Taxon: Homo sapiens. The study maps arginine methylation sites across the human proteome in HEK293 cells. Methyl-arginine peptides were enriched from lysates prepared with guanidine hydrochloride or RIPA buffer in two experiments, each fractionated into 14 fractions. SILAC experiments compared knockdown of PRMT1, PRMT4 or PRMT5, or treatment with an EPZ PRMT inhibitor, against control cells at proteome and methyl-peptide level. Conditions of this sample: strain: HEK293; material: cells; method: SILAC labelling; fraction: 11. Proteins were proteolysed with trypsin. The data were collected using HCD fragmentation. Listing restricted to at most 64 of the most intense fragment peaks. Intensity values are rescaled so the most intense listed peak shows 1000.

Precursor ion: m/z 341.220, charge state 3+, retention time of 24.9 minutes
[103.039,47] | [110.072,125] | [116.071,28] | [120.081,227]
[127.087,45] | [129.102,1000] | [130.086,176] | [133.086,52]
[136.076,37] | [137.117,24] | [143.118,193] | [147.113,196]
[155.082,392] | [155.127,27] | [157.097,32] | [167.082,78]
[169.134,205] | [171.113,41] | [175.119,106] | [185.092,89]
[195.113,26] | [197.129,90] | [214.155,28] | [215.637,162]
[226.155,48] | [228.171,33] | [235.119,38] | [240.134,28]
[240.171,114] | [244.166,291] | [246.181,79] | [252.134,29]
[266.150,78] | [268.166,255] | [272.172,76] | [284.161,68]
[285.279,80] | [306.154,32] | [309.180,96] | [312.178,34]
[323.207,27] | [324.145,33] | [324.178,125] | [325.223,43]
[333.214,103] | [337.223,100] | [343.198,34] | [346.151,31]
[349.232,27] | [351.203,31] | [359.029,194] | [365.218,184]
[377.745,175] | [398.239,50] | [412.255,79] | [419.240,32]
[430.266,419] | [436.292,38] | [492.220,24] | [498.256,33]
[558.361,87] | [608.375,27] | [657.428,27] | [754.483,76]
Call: PGIPVKPSVK
Confidence: 99%
Modified residues: none
Molecular formula: C48H84N12O12
Matched intensity: 58%
Bonds covered: 8 of 9
Protein's organism: Homo sapiens
Observed mass: 1020.638 Da
Residues whose order the peaks leave open: P1-G2
Annotated peaks:
y1 147.113
y2 246.181
y3 333.214
y4 430.266
y4^2+ 215.637
y5 558.361
y6 657.428
y7 754.483
y7^2+ 377.745
b2 155.082
b3 268.166
b4 365.218
y1-H2O 129.102
y1-NH3 130.086
y2-H2O 228.171
y4-H2O 412.255
a2 127.087
a3 240.171
a4 337.223
internal-PSV-H2O 266.150
internal-PSV 284.161
internal-PVK 325.223
internal-PVKPSV 608.375